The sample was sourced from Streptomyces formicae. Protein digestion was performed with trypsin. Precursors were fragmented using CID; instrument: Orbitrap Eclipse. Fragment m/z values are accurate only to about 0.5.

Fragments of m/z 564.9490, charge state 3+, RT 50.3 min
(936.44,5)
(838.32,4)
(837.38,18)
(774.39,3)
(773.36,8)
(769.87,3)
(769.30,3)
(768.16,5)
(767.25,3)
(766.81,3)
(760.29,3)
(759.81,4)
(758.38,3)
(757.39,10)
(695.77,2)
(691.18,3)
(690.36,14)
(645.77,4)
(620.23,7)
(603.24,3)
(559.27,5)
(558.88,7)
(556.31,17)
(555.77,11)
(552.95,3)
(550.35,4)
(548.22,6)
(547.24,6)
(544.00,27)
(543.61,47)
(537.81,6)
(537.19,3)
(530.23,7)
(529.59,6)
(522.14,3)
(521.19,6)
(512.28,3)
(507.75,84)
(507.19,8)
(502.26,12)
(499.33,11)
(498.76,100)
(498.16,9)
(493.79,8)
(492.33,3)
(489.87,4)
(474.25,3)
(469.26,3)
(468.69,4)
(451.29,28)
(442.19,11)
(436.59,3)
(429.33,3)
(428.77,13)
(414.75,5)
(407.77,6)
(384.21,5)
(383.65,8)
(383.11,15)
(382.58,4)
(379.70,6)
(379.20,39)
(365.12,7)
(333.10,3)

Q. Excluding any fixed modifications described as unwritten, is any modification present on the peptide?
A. Yes. Mods: a TMTpro tag on the N-terminus and oxidation on M5.

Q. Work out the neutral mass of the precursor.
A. 1691.825 Da, the result of (m/z minus 1.00728) times 3.

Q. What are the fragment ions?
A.
y4 474.25
y5 603.24
y6 690.36
y7 837.38
y8 936.44
b2 620.23
b3 757.39
b3²⁺ 379.20
b4²⁺ 428.77
b5²⁺ 502.26
y6 iso1 691.18
b3 iso1 758.38
y7 iso1 838.32

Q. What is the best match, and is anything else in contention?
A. [TMTpro]-WEHVM[Oxidation]SEAVER, probability 0.99

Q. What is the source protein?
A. Iron-dependent repressor IdeR/DtxR (KY5_3571, A0A291QA65), residues 104 to 114 (not unique: other genes encoding it, 1).

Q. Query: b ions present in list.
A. b2, b3, b4 and b5.

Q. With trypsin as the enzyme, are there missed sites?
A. None.

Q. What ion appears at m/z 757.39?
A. At m/z 757.39 the ion is b3, which denotes the first 3 residues (WEH), charge 1+.